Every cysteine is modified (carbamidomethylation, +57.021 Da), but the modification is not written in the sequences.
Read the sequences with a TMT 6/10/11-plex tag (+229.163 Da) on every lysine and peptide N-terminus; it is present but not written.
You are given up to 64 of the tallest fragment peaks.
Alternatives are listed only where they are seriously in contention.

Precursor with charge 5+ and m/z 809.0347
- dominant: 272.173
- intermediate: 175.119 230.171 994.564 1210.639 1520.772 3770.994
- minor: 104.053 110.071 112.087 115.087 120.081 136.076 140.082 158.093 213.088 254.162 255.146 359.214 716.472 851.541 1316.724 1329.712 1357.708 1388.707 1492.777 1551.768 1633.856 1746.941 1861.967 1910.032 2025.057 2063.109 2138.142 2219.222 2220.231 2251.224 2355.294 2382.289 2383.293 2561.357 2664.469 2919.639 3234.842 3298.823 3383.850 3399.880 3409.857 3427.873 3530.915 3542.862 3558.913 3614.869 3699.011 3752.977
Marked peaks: 175.12 is y1, 272.17 is y2, 359.21 is b1, 716.47 is b2, 994.56 is b4, 1210.64 is b6, 1357.71 is b7, 1520.77 is b8, 1633.86 is b9, 1746.94 is b10, 1861.97 is b11, 2219.22 is b12, 2382.29 is b13, 158.09 is y1-NH3, 254.16 is y2-H2O, 255.15 is y2-NH3, 3409.86 is b22-NH3, 3752.98 is b25-NH3, 851.54 is a3, 1329.71 is a7, 1492.78 is a8, 213.09 is internal PD, 104.05 is imm M, 112.09 is imm R-NH3, 120.08 is imm F, 136.08 is imm Y, 230.17 is intact tag
Best match: EKYDTDFYILDKYPLAVRPFYTMPDPR [0.99]
Elemental formula: C182[13C]12H289N38[15N]3O50S
Calculated monoisotopic mass: 4040.1366 Da
Precursor mass error: +0.1 ppm
Explained intensity: 71%
Bond coverage: 13 of 26
Protein match: Aspartate--tRNA ligase, cytoplasmic (DARS1, P14868)
Protein's organism: Homo sapiens

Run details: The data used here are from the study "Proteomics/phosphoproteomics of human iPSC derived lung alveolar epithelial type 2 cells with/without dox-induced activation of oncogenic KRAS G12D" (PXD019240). Sample from Homo sapiens. The enzyme used for digestion was trypsin. Run on Q Exactive HF-X. Where isotope peaks gave a fragment's charge, it was converted to its singly charged m/z.